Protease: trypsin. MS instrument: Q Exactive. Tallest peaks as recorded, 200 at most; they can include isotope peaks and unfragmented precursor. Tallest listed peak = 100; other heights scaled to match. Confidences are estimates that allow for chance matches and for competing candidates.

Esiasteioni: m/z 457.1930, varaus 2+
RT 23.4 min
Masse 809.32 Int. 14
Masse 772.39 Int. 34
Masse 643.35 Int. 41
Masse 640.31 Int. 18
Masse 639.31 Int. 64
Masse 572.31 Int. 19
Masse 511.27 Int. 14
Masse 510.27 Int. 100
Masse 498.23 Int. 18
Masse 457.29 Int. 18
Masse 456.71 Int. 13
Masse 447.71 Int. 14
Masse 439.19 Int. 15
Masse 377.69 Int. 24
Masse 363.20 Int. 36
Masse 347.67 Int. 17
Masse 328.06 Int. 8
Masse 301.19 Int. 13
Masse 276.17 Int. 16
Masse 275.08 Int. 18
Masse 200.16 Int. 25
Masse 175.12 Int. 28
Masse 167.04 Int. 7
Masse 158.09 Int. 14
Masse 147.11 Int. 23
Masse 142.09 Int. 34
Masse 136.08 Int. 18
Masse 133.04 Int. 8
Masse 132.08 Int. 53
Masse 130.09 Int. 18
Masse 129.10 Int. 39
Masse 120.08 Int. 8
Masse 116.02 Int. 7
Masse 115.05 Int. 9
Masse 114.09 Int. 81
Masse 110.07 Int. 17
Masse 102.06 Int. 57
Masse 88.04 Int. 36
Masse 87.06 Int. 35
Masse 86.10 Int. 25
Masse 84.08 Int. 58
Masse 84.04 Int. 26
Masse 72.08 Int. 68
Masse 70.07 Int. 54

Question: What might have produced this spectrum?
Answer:
1. NC(+57.02)EFSTR [almost certain]

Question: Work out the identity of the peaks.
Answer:
84.04 → imm(E-H2O)
87.06 → a1
102.06 → imm(E)
120.08 → imm(F)
133.04 → imm(C(cam))
158.09 → y1-NH3
175.12 → y1
275.08 → b2
276.17 → y2
363.20 → y3
510.27 → y4
511.27 → y4 iso1
639.31 → y5
640.31 → y5 iso1

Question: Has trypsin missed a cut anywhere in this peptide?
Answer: None were missed.

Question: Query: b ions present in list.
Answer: b2.

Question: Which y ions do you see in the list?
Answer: y1, y2, y3, y4 and y5.